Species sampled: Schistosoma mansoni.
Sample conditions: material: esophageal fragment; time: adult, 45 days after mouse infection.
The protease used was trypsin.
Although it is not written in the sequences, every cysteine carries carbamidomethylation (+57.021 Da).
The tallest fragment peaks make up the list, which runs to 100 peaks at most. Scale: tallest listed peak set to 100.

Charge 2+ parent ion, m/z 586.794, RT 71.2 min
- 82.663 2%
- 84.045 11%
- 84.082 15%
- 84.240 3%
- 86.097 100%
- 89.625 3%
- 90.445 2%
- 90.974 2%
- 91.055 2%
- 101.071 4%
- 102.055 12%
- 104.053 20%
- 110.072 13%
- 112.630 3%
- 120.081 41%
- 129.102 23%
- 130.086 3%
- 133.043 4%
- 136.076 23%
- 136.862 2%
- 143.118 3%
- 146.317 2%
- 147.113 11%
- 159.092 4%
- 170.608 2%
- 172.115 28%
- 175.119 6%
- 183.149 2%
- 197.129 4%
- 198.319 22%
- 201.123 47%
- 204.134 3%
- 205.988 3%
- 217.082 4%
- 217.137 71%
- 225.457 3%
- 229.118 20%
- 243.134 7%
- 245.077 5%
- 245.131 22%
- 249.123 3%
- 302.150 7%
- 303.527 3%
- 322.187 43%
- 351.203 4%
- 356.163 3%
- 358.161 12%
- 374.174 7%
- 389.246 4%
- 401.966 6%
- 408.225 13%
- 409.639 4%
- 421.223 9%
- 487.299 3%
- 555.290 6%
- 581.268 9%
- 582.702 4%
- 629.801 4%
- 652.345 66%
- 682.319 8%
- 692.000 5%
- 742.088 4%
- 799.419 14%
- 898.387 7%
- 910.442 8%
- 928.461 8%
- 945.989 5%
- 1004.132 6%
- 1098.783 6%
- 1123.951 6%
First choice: MLEFPFGFGK
Certainty: 0.99
Alternative assignments: n/a
PTMs: none; Calculated monoisotopic mass: 1171.5736 Da; Intensity explained: 56%; Cleavages seen: 8 of 9; Protein: ATP citrate synthase (A0A5K4FAY3); Residues: 283-292; Species: Schistosoma mansoni; Measured neutral mass: 1171.573 Da
Peak assignments: 84.045 Imm-E-18 | 84.082 Imm-K-17 | 86.097 Imm-L/I | 102.055 Imm-E | 104.053 Imm-M | 120.081 Imm-F | 129.102 y1-18 | 130.086 y1-17 | 147.113 y1 | 204.134 y2 | 217.137 a2 | 243.134 LE internal | 245.131 b2 | 302.150 PFG internal | 351.203 y3 | 356.163 b3-18 | 374.174 b3 | 408.225 y4 | 555.290 y5 | 652.345 y6 | 799.419 y7 | 910.442 y8-18 | 928.461 y8